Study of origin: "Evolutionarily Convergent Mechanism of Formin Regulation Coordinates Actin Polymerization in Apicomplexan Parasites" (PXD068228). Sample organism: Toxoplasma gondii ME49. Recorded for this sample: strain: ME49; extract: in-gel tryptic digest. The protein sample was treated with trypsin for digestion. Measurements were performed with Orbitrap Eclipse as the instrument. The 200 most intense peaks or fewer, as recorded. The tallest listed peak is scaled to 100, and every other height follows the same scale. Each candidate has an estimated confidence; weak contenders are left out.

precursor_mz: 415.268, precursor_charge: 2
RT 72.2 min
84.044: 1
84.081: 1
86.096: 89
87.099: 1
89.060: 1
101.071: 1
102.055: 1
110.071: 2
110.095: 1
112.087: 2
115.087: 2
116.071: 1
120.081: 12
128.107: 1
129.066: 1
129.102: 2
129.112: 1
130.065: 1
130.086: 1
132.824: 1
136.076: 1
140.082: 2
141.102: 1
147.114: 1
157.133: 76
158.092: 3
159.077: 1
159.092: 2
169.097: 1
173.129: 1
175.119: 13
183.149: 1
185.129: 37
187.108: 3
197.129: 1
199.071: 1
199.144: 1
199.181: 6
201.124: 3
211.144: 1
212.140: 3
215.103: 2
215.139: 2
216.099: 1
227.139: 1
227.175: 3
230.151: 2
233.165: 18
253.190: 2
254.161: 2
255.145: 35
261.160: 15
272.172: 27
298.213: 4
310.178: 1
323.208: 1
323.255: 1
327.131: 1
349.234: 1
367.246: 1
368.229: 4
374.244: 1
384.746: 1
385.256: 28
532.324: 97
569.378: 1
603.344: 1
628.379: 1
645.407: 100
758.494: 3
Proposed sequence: ALLFLPR
Confidence in the match: 65%
Other contenders: ALLLFPR - 10%
Neutral mass: 828.521 Da
Peak identities (first sequence):
  645.407 y(5)
  532.324 y(4)
  86.096 L/I immonium
  157.133 a(2)
  185.129 b(2)
  255.145 y(2)-NH3
  385.256 y(3)
  272.172 y(2)
  233.165 int LF-CO
  261.160 int LF
  175.119 y(1)
  120.081 F immonium
  199.181 int LL-CO
  298.213 b(3)
  368.229 y(3)-NH3
  227.175 int LL
  158.092 y(1)-NH3
  758.494 y(6)
  112.087 R-NH3 immonium
  254.161 y(2)-H2O
  374.244 int LLF
  367.246 y(3)-H2O
  183.149 int LP-CO
  323.208 y(5)^2
  628.379 y(5)-NH3
  211.144 int LP
  87.099 L/I immonium M+1
  129.112 R immonium